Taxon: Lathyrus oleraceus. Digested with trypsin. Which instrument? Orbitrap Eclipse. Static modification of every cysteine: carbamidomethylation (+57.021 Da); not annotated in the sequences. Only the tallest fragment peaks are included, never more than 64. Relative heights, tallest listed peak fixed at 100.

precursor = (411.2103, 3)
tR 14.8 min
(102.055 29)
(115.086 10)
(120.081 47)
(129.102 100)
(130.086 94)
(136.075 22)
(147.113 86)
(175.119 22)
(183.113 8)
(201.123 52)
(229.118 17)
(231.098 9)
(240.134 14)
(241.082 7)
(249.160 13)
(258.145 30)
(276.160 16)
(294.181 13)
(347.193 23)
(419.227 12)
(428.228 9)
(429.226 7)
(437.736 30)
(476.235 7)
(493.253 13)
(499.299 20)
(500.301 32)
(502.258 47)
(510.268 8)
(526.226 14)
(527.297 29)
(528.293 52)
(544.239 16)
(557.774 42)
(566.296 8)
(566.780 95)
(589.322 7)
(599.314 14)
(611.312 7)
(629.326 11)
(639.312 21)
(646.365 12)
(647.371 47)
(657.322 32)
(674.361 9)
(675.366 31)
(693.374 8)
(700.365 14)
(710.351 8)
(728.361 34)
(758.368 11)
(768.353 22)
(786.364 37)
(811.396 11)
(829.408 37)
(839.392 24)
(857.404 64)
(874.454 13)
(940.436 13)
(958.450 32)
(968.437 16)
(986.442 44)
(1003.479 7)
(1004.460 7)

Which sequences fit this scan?
VEEERIEAEK (0.99)

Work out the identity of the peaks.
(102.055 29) [immonium E]
(115.086 10) [?]
(120.081 47) [?]
(129.102 100) [y1-H2O]
(130.086 94) [y1-NH3]
(136.075 22) [?]
(147.113 86) [y1]
(175.119 22) [?]
(183.113 8) [?]
(201.123 52) [a2]
(229.118 17) [b2]
(231.098 9) [?]
(240.134 14) [?]
(241.082 7) [?]
(249.160 13) [?]
(258.145 30) [y2-H2O]
(276.160 16) [y2]
(294.181 13) [?]
(347.193 23) [y3]
(419.227 12) [?]
(428.228 9) [?]
(429.226 7) [y7-NH3++]
(437.736 30) [y7++]
(476.235 7) [y4]
(493.253 13) [y8-H2O++]
(499.299 20) [?]
(500.301 32) [?]
(502.258 47) [y8++]
(510.268 8) [?]
(526.226 14) [?]
(527.297 29) [?]
(528.293 52) [?]
(544.239 16) [internal-EEER]
(557.774 42) [y9-H2O++]
(566.296 8) [?]
(566.780 95) [y9++]
(589.322 7) [y5]
(599.314 14) [?]
(611.312 7) [?]
(629.326 11) [?]
(639.312 21) [?]
(646.365 12) [?]
(647.371 47) [?]
(657.322 32) [?]
(674.361 9) [?]
(675.366 31) [?]
(693.374 8) [?]
(700.365 14) [?]
(710.351 8) [?]
(728.361 34) [?]
(758.368 11) [?]
(768.353 22) [?]
(786.364 37) [?]
(811.396 11) [?]
(829.408 37) [?]
(839.392 24) [?]
(857.404 64) [?]
(874.454 13) [y7]
(940.436 13) [?]
(958.450 32) [?]
(968.437 16) [?]
(986.442 44) [?]
(1003.479 7) [?]
(1004.460 7) [?]